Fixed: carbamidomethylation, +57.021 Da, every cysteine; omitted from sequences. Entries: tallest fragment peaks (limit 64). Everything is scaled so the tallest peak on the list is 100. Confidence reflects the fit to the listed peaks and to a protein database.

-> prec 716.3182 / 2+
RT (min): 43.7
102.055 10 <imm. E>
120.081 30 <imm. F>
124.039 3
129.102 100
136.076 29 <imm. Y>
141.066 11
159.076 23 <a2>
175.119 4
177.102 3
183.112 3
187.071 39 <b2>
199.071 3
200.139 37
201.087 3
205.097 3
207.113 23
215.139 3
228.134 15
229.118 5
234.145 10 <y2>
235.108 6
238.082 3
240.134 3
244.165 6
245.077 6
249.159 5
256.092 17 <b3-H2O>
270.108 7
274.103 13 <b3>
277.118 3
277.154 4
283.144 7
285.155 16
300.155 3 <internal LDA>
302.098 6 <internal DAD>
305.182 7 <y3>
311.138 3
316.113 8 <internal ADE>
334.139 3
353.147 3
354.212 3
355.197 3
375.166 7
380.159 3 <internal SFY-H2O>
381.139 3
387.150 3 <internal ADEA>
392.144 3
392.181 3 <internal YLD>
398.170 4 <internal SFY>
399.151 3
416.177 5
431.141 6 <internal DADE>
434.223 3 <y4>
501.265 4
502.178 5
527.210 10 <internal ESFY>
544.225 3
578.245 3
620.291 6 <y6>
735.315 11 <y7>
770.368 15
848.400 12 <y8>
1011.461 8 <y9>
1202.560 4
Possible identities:
  GESFYLDADEAKS [0.99]
Mass error: +1.2 ppm; Explained intensity: 43%; Backbone bonds with an ion: 9 of 12; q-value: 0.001; Protein: Uncharacterized protein (Synpcc7942_0843, Q31PZ5); Position in protein: 25-37; Precursor neutral mass: 1430.622 Da; Stretches of unproven order: G1-E2, A8-D9, K12-S13

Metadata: Derived from Synechococcus elongatus PCC 7942 = FACHB-805. The digest was prepared with trypsin. Tandem mass spectra were obtained on Q Exactive.